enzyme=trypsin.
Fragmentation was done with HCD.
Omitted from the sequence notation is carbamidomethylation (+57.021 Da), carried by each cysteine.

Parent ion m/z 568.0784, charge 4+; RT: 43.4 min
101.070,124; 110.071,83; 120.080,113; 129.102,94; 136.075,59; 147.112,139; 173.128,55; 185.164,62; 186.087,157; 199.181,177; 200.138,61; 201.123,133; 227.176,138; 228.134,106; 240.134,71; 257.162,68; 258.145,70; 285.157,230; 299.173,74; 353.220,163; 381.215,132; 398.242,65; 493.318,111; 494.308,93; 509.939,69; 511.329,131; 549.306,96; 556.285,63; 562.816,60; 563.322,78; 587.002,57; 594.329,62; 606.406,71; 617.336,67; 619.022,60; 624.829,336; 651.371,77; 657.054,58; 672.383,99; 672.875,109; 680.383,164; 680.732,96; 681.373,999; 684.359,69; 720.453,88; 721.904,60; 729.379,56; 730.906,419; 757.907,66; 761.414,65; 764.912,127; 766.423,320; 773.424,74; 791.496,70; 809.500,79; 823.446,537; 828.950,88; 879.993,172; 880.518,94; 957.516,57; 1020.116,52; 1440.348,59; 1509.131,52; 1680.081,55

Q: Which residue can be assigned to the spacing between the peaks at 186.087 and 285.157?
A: A gap of 99.070 fits valine (V), residue mass 99.068.

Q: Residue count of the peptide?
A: Peptide length = 21 residues.

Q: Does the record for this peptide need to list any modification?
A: None to report.

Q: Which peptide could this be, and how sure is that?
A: QGVLLLNAVLTVRAHQANSHK, 99%

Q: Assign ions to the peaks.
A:
y1	147.112
y5	556.285
y11^2+	624.829
y12^2+	681.373
y13^2+	730.906
y14^2+	766.423
y15^2+	823.446
y15^3+	549.306
y16^2+	879.993
y16^3+	587.002
b2	186.087
b3	285.157
b4	398.242
b5	511.329
b8	809.500
y1-18	129.102
y13-18^2+	721.904
y14-17^2+	757.907
b4-17	381.215
b5-18	493.318
b6-18	606.406
b7-18	720.453
a1	101.070
a3	257.162
internal-TV-28	173.128
internal-LL-28	199.181
internal-LN-28	200.138
internal-TV	201.123
internal-LL	227.176
internal-LN	228.134
internal-LNA	299.173
immonium H	110.071

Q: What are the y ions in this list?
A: y1, y5, y11, y12, y13, y14, y15 and y16.